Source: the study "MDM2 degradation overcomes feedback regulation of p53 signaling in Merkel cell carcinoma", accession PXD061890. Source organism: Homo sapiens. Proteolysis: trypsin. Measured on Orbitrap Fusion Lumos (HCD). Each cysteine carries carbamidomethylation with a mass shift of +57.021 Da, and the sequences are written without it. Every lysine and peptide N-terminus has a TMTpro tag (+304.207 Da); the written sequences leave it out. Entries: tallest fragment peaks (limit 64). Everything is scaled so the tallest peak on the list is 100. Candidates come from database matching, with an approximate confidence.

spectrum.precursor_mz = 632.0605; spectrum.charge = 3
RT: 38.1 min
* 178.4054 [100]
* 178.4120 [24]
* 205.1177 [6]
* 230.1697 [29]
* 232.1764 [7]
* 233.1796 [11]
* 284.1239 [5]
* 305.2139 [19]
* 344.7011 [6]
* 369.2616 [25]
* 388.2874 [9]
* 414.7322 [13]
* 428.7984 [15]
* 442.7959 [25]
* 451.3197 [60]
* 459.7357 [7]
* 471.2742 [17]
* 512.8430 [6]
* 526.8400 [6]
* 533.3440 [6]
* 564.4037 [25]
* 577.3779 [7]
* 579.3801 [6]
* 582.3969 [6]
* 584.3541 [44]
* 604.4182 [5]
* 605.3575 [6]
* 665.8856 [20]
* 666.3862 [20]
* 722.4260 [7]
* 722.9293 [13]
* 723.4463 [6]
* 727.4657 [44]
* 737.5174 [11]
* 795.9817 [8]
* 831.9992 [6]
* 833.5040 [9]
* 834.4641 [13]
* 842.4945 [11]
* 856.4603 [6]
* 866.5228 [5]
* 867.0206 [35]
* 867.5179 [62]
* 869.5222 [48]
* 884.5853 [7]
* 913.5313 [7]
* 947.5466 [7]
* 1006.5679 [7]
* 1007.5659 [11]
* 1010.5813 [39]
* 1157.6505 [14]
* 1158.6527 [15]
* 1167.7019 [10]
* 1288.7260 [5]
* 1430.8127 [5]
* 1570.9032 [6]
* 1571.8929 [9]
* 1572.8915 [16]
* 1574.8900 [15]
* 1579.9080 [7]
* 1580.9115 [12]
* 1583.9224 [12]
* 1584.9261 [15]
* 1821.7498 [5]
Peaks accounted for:
- y1+ +K, 451.3197
- y2+ +I, 564.4037
- y3+ +Y, 727.4657
- y4+ +D, 842.4945
- y5+ +A, 913.5313
- y6+ +P, 1010.5813
- y7+ +F, 1157.6505
- b1+ +K, 737.5174
- b1++, 369.2616
- b2+ +F, 884.5853
- b2++, 442.7959
- b4++ +PA, 526.8400
- b5+ +D, 1167.7019
- b5++, 584.3541
- b6++ +Y, 665.8856
- b7++ +I, 722.4260
- internal PAD, 284.1239
- cleaved tag, 305.2139
- b6++ isotope, 666.3862
- y7+ isotope, 1158.6527
Sequence: KFPADYIK
ID confidence: near certain, 99%
Modifications: only the fixed ones
Chemical formula: C72[13C]21H147N13[15N]6O21
Calculated monoisotopic mass: 1893.1546 Da
Protein: Probable helicase senataxin (SETX, Q7Z333)
Location: 1779-1786
Stretches of unproven order: none